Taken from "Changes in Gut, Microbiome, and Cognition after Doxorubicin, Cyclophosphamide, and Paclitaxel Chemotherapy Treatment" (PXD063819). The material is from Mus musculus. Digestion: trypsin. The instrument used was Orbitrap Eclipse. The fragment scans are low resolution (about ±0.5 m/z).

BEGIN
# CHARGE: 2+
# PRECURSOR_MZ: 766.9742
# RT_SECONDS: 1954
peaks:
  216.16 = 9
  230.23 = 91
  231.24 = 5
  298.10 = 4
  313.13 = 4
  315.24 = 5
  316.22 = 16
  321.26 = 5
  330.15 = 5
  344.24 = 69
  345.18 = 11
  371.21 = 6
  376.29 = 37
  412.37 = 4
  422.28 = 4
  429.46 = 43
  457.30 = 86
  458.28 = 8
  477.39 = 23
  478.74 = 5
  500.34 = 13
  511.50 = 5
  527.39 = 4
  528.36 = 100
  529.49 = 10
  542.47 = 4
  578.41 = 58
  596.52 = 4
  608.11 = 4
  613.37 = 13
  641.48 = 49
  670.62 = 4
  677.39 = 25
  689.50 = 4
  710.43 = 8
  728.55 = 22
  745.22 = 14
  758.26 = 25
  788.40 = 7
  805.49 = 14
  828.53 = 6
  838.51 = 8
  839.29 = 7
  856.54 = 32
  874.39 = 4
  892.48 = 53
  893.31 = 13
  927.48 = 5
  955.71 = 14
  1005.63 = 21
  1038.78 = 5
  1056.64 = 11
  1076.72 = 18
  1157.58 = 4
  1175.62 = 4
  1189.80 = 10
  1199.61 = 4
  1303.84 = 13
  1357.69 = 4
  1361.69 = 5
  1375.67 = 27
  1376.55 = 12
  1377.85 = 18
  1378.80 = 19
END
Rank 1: (tmt)-NLAISQVTTK(tmt)
Confidence: very strong, 99%
Other contenders: none found
Elemental formula: C62[13C]8H123N15[15N]2O20 | Theoretical neutral mass: 1531.9339 Da | Error: -0.1 ppm | Matched intensity: 71% | Bonds covered: 9 of 9 | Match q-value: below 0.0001 | Measured neutral mass: 1531.934 Da | Residues the ladder does not order: none
Fragment ions: 316.22 (a1); 344.24 (b1); 376.29 (y1); 429.46 (a2); 457.30 (b2); 458.28 (b2 M+1); 477.39 (y2); 500.34 (a3); 528.36 (b3); 529.49 (b3 M+1); 578.41 (y3); 613.37 (a4); 641.48 (b4); 677.39 (y4); 710.43 (b5-H2O); 728.55 (b5); 758.26 (prec-H2O^2); 805.49 (y5); 828.53 (a6); 838.51 (b6-H2O); 856.54 (b6); 892.48 (y6); 893.31 (y6 M+1); 955.71 (b7); 1005.63 (y7); 1038.78 (b8-H2O); 1056.64 (b8); 1076.72 (y8); 1157.58 (b9); 1189.80 (y9)